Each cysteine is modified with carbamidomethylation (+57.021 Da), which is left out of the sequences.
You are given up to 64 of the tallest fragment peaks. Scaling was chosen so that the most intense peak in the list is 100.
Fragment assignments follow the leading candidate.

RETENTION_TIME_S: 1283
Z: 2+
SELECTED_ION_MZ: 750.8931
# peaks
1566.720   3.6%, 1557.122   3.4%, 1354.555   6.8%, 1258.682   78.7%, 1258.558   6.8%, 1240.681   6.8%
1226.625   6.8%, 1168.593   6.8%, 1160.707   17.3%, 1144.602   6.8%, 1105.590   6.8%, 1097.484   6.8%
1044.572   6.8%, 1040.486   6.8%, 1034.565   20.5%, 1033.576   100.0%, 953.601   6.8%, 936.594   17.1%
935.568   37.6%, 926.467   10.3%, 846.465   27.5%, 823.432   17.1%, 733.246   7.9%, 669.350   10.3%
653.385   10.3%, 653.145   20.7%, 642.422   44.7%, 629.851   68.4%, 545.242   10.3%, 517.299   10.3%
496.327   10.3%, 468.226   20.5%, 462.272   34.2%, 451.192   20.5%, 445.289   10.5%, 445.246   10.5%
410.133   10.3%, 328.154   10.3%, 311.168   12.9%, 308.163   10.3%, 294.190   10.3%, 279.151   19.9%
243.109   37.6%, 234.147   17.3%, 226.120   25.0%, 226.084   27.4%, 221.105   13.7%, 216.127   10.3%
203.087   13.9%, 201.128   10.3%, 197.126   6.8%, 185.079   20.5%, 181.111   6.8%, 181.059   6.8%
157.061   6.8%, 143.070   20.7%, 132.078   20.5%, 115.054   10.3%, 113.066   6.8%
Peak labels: 234.15 -> y2 +SK, 642.42 -> y6, 823.43 -> y7 +T(ph), 1033.58 -> y9 +PL, 517.30 -> y9(2+), 1258.68 -> y11 +PQ, 629.85 -> y11(2+), 243.11 -> b2 +NQ, 468.23 -> b4 +PQ, 1168.59 -> b10, 1144.60 -> y10-NH3, 1160.71 -> y11-H3PO4, 1240.68 -> y11-H2O, 226.08 -> b2-NH3, 451.19 -> b4-NH3, 226.12 -> internal QP
Sequence: NQPQPLT(ph)PVLVSK, 0.99
Mods: phosphorylation on T7 | Formula: C64H110N17O22P | Explained intensity: 49% | Cleavages seen: 6 of 12 | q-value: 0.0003 | Observed mass: 1499.772 Da | Order not fixed by the main ion series: N1-Q2, P3-Q4, P5-L6, P8-L10, S12-K13

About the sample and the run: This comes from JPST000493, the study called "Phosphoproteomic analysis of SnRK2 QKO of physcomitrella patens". Recorded for this sample: organism: Physcomitrella patens. enzyme=trypsin. Spectra were acquired on TripleTOF 5600.